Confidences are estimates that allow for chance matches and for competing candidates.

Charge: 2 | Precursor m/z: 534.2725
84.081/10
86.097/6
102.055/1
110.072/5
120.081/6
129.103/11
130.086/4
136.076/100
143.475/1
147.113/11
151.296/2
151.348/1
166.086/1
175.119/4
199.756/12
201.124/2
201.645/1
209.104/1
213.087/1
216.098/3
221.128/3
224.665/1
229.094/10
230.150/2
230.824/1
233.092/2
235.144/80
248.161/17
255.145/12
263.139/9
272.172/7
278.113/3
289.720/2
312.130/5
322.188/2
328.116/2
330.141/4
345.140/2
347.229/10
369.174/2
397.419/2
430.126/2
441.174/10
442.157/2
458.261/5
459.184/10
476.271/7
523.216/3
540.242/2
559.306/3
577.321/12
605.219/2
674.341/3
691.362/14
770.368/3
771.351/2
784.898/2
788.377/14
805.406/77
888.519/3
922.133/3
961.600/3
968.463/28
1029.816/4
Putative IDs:
1. VYNNTEVTK (0.99)
Mods: none
Chemical formula: C46H74N12O17
Matched intensity: 79%
Bond coverage: 8 of 8
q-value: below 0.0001
From protein: Pyridine nucleotide-disulfide oxidoreductase (FUT82_17000, A0A0B7GSM5)
Residues: 74-82
Precursor neutral mass: 1066.530 Da
Order not fixed by the main ion series: none
Peak annotations:
136.08	imm Y
235.14	a2
805.41	y7
968.46	y8
248.16	y2
691.36	y6
788.38	y7-17
577.32	y5
147.11	y1
129.10	y1-18
459.18	int(NNTE)
347.23	y3
229.09	int(NN)
84.08	imm K-17
263.14	b2
476.27	y4
312.13	int(NNT-18)
458.26	y4-18
330.14	int(NNT)
130.09	y1-17
216.10	int(NT)
674.34	y6-17
278.11	int(YN)
559.31	y5-18
230.15	y2-18
345.14	int(NTE)
201.12	int(VT)
102.06	imm E

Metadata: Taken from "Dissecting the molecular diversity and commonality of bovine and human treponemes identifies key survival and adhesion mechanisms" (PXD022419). Conditions of this sample: organism: Treponema phagedenis; material: cell pellet. The peptides result from digestion with trypsin. Spectra were acquired on Q Exactive.